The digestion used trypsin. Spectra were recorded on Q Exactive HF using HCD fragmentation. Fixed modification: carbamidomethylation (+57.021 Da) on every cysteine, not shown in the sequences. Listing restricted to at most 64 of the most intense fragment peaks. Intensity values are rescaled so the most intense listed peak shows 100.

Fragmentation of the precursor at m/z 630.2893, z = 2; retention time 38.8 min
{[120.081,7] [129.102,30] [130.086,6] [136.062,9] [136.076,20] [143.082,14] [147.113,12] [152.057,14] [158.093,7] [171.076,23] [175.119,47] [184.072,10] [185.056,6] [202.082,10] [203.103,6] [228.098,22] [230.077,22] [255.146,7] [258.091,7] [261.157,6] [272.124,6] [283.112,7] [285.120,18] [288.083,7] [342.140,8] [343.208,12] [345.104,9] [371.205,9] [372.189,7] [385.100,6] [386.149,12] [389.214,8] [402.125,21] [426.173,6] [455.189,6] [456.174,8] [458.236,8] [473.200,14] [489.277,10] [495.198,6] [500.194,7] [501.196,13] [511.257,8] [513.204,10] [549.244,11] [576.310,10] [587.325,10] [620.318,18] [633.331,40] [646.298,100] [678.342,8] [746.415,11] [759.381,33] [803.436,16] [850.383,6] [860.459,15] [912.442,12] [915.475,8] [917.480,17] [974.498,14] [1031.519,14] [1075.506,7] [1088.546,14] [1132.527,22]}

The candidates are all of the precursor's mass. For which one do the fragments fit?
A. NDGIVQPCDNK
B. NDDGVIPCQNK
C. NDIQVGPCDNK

B (NDDGVIPCQNK). Matches (b and y ions) = 3 for A, 12 for B and 3 for C.

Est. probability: 0.99
Annotation: {"147.113": "y1", "261.157": "y2", "389.214": "y3", "549.244": "y4", "646.298": "y5", "759.381": "y6", "915.475": "y8", "458.236": "y8(2+)", "230.077": "b2", "345.104": "b3", "402.125": "b4", "501.196": "b5", "129.102": "y1-H2O", "130.086": "y1-NH3", "371.205": "y3-H2O", "372.189": "y3-NH3", "385.100": "b4-NH3", "202.082": "a2", "473.200": "a5", "272.124": "int(DGV)", "288.083": "int(DDG)", "386.149": "int(PCQ)", "500.194": "int(PCQN)"}